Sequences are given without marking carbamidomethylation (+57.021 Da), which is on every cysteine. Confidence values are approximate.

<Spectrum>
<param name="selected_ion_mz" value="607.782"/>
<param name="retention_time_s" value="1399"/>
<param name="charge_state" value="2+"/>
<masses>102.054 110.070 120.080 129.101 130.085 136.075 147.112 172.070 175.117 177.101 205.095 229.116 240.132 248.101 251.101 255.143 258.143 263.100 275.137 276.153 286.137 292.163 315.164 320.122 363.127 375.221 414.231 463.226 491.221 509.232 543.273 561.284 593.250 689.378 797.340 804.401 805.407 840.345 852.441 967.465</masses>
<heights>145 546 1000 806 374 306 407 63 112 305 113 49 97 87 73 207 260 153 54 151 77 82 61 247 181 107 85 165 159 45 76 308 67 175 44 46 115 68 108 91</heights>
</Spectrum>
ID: (+43.01)-GFDYKGEVEK
Probability: 0.90
Formula: C54H79N13O19
Calculated mass: 1213.5615 Da
Cleavages seen: 7 of 9
Protein match: Hematopoietic lineage cell-specific protein (HCLS1, P14317)
Position in protein: 137-146
Measured neutral mass: 1213.549 Da
Residues the ladder does not order: G1-F2, G6-E7
Fragment assignments: imm. F at 120.080 | y1-H2O at 129.101 | y1 at 147.112 | y1-NH3 at 130.085 | y5 at 561.284 | imm. Y at 136.075 | y2-H2O at 258.143 | b3 at 363.127 | y6 at 689.378 | internal-FD at 263.100 | y2 at 276.153 | imm. E at 102.054 | y7 at 852.441 | y3 at 375.221 | y8 at 967.465 | b2 at 248.101 | internal-KGEV at 414.231 | internal-YK at 292.163 | internal-GEV at 286.137 | y5-H2O at 543.273 | b7 at 840.345 | internal-KGE at 315.164 | internal-EV at 229.116

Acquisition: The biological material was derived from Homo sapiens. Recorded for this sample: clinical group: histologically normal; time: adult; material: monocytes; extract: basic reversed-phase peptide fractionation; method: basic reversed-phase fractionation, LTQ Orbitrap Velos; fraction: 11. Ion dissociation was performed by HCD.